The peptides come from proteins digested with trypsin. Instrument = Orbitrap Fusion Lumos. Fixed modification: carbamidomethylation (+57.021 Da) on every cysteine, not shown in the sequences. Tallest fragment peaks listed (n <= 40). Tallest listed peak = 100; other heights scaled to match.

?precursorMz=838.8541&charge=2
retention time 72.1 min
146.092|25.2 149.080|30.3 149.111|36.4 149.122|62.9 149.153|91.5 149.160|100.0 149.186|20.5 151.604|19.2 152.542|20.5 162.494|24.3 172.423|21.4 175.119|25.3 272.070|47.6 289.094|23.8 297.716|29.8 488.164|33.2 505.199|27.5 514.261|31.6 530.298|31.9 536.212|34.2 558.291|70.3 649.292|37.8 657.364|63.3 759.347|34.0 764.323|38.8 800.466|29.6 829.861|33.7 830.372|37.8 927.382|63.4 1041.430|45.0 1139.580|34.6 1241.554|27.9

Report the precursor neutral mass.
1675.694 Da [(m/z − 1.00728) × 2].

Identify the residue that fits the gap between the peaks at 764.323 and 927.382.
A gap of 163.059 fits tyrosine (Y), residue mass 163.063.

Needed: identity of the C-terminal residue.
K, lysine.

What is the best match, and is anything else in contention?
  QCFSLNYDLNCDK (prob. 99%)

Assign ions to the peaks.
y4 536.212, y5 649.292, y6 764.323, y7 927.382, y8 1041.430, y10 1241.554, b2 289.094, b2-NH3 272.070, precursor-H2O++ 829.861

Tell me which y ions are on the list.
y4, y5, y6, y7, y8 and y10.

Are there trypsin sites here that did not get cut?
There are none.